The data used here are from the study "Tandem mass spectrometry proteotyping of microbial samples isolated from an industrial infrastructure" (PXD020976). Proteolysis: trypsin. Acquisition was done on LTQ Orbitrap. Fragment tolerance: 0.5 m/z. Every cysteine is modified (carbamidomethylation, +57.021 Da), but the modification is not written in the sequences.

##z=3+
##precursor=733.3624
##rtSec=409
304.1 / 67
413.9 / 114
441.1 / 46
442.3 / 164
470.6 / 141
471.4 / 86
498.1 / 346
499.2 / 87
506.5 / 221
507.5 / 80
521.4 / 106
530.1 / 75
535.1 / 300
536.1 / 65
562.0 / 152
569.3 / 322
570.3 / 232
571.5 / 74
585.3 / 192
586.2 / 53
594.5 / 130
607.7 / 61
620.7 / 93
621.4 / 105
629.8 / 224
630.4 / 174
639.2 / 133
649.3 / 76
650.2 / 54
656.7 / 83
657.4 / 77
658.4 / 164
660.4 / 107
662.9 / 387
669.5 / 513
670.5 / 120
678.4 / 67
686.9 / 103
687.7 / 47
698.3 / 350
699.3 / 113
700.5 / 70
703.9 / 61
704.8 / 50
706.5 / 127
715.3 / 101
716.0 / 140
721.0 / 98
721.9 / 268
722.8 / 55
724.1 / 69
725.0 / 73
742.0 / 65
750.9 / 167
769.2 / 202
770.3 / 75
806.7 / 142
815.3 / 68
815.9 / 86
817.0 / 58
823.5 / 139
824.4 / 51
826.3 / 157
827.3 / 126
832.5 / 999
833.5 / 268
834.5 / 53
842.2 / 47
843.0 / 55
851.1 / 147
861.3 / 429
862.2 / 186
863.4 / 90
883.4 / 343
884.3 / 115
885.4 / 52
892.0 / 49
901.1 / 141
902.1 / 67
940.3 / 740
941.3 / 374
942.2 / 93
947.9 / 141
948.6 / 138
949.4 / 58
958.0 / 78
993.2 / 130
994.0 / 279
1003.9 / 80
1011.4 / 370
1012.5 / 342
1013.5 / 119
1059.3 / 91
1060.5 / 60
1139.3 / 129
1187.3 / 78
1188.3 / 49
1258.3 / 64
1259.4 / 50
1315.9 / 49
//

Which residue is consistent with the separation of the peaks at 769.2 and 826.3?
A difference of 57.1 is observed; it matches glycine (G), residue mass 57.0.

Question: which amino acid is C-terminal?
Arginine, i.e. R.

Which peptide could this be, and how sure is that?
VIANHPTQPTQAGGGAEAGHER
Certainty: 99%
Runners-up: none found

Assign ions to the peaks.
{"304.1": "y2", "441.1": "y3", "470.6": "y10²⁺ or b9-H2O²⁺", "498.1": "y4", "499.2": "y4+i", "530.1": "b10²⁺", "535.1": "b5", "536.1": "b5+i", "569.3": "y5", "585.3": "b11-H2O²⁺", "594.5": "b11²⁺", "620.7": "y13²⁺ or b12-H2O²⁺", "629.8": "b12²⁺", "649.3": "b13-H2O²⁺", "658.4": "b13²⁺", "662.9": "y20³⁺", "669.5": "y14²⁺", "686.9": "b14²⁺", "698.3": "y6", "699.3": "y6+i", "715.3": "b15²⁺ or b7-H2O", "750.9": "b16²⁺", "769.2": "y7", "770.3": "y7+i", "815.3": "b17²⁺", "826.3": "y8", "832.5": "y17²⁺", "851.1": "b18²⁺", "861.3": "b8", "862.2": "b8+i", "883.4": "y9", "884.3": "y9+i", "901.1": "y18²⁺", "940.3": "y10", "941.3": "y10+i", "947.9": "b20²⁺", "958.0": "y19²⁺", "1011.4": "y11", "1059.3": "b10", "1060.5": "b10+i", "1139.3": "y12"}

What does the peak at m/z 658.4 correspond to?
m/z 658.4 is labelled b13²⁺, which refers to the first 13 residues (VIANHPTQPTQAG), charge 2+.